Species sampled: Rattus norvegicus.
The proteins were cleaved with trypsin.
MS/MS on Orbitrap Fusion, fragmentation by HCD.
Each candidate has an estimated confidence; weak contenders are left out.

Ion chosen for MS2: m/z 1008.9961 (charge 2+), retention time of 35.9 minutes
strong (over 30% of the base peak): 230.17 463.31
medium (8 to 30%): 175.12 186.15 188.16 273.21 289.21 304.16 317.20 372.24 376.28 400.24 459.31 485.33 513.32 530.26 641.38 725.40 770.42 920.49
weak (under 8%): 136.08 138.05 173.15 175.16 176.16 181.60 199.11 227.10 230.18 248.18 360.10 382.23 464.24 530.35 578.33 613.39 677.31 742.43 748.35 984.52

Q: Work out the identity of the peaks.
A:
376.28 y1 +K(+229.16)
463.31 y2 +S
578.33 y3 +D
725.40 y4 +F
317.20 b1 +(+229.16)-S
464.24 b2 +M(+15.99)
400.24 b2-64
513.32 b3-64
641.38 b4-64
770.42 b5-64
984.52 b7-64
289.21 a1
360.10 internal-DED
230.17 cleaved tag

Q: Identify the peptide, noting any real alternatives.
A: (+229.16)-SM(+15.99)IQEVDEDFDSK(+229.16) (0.99)

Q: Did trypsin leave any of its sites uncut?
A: None present.